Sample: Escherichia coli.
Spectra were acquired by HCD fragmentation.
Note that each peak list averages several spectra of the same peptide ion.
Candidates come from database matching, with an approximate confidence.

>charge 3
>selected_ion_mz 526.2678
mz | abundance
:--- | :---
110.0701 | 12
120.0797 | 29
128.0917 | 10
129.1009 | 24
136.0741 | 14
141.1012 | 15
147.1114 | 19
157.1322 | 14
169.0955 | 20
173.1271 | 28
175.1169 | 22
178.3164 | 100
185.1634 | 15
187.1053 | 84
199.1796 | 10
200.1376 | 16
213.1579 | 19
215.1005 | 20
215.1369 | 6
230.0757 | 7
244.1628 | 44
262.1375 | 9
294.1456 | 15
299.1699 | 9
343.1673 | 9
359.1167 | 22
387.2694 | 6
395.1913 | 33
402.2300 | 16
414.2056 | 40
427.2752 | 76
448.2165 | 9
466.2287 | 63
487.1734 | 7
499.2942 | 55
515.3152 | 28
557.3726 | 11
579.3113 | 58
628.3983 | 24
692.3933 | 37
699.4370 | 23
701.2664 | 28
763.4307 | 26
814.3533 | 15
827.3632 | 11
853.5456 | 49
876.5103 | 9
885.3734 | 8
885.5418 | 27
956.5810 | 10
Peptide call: DVNDEQLALIATM[Oxidation]K (confidence 0.99)
Molecular formula: C66H113N17O25S; Share of listed intensity explained: 44%; Residues whose order the peaks leave open: D1-V2, N3-Q6
Peak annotations: 187.1053 a2; 466.2287 y4; 579.3113 y5; 692.3933 y6; 395.1913 y3; 701.2664 b6; 515.3152 y5-CH4SO; 763.4307 y7; 129.1009 y1-H2O; 628.3983 y6-CH4SO; 699.4370 y7-CH4SO; 359.1167 internal-NDE; 215.1005 b2; 147.1114 y1; 402.2300 y4-CH4SO; 814.3533 b7; 294.1456 y2; 876.5103 y8; 448.2165 y4-H2O; 487.1734 internal-NDEQ